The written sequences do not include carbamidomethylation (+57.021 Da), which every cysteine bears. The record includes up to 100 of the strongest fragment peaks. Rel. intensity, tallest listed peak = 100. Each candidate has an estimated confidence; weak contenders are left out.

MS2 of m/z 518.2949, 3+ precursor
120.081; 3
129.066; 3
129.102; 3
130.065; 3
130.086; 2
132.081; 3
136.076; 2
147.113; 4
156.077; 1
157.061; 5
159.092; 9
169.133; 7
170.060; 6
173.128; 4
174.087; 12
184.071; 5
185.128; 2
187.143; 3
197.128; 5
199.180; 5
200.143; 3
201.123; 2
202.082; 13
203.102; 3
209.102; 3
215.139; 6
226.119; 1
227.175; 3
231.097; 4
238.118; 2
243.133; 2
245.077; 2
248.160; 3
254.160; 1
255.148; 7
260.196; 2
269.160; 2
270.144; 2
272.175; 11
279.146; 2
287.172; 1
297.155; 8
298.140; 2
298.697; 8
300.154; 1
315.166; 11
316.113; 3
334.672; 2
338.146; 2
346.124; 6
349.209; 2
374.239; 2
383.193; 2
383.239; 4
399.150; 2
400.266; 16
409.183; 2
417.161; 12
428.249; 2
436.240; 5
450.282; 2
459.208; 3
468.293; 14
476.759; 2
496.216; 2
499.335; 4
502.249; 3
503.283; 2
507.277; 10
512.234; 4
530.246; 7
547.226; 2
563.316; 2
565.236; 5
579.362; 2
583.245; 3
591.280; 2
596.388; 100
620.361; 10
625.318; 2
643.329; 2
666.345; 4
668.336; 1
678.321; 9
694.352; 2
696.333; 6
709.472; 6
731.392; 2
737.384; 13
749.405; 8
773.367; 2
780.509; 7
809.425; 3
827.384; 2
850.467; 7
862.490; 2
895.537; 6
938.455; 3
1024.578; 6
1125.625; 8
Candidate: NSIITEDAIPVPRK, probability 0.99
PTMs: none
Molecular formula: C68H117N19O22
Monoisotopic mass: 1551.8621 Da
Error: +0.5 ppm
Explained intensity: 58%
From protein: Transcription initiation factor TFIID subunit 3 (LOC113499289, A0A7E5W4T5)
Organism: Trichoplusia ni
Precursor neutral mass: 1551.863 Da
Stretches of unproven order: N1-S2, P12-R13
Explained peaks:
129.102: y1-H2O
130.086: y1-NH3
147.113: y1
169.133: internal-PV-CO
173.128: internal-SI-CO
174.087: a2
184.071: b2-H2O
185.128: internal-AI
187.143: internal-IT-CO
197.128: internal-PV
199.180: internal-II-CO
201.123: internal-SI
202.082: b2
203.102: internal-TE-CO
215.139: internal-IT
227.175: internal-II
231.097: internal-TE
245.077: internal-ED
254.160: internal-PR
287.172: a3
297.155: b3-H2O
298.140: b3-NH3
298.697: y5^2
300.154: internal-DAI
315.166: b3
316.113: internal-EDA
346.124: internal-TED
383.239: y3-NH3
400.266: y3
417.161: internal-TEDA
428.249: b4
450.282: internal-PVPR
459.208: internal-ITED
499.335: y4
563.316: y10^2
579.362: y5-NH3
596.388: y5
709.472: y6
773.367: b7
780.509: y7
827.384: b8-NH3
895.537: y8
1024.578: y9
1125.625: y10

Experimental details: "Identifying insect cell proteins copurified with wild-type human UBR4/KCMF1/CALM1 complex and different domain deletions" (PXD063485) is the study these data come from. The sample is from Trichoplusia ni. Experimental condition: strain: High Five cells; material: purified recombinant human UBR4/KCMF1/CALM1 complex with copurified insect proteins; extract: HisTrap affinity and size-exclusion purification. The protease here was trypsin. The spectra come from Orbitrap Exploris 480, and fragmentation was by HCD.